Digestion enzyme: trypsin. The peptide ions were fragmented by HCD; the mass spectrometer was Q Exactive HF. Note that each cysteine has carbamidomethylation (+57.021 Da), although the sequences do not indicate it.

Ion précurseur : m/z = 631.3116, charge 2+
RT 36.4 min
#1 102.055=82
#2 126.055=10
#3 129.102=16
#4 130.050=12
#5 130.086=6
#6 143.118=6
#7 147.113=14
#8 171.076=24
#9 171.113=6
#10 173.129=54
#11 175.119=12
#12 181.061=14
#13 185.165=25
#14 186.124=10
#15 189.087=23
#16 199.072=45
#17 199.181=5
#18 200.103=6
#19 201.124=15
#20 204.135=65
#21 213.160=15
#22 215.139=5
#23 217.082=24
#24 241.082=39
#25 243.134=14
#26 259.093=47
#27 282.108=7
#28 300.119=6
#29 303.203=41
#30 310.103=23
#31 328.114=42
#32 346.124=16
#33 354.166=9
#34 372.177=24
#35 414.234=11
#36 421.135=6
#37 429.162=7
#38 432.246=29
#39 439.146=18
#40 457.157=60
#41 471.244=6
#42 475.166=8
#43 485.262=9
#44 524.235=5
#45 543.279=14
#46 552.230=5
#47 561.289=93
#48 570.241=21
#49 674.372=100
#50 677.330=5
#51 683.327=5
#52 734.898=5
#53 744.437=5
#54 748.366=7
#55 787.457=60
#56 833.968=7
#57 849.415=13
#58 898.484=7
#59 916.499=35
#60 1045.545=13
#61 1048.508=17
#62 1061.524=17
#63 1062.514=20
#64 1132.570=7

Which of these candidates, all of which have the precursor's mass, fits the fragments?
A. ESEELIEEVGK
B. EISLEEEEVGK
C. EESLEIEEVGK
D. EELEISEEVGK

Choose A, ESEELIEEVGK.

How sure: 0.99
Matched peaks:
147.113	y1
204.135	y2
303.203	y3
432.246	y4
561.289	y5
674.372	y6
787.457	y7
916.499	y8
1045.545	y9
1132.570	y10
217.082	b2
346.124	b3
475.166	b4
129.102	y1-18
130.086	y1-17
186.124	y2-18
414.234	y4-18
543.279	y5-18
898.484	y8-18
199.072	b2-18
328.114	b3-18
457.157	b4-18
570.241	b5-18
683.327	b6-18
102.055	a1
189.087	a2
215.139	int. EL-28
241.082	int. EE-18
243.134	int. EL
259.093	int. EE
354.166	int. EEL-18
372.177	int. EEL
471.244	int. IEEV
485.262	int. EELI
Further peaks fit a co-eluting peptide: LVAQTAMELER [z=2] - y1 175.119, b2 213.160, y5 677.330, y6 748.366, y7 849.415, y9 1048.508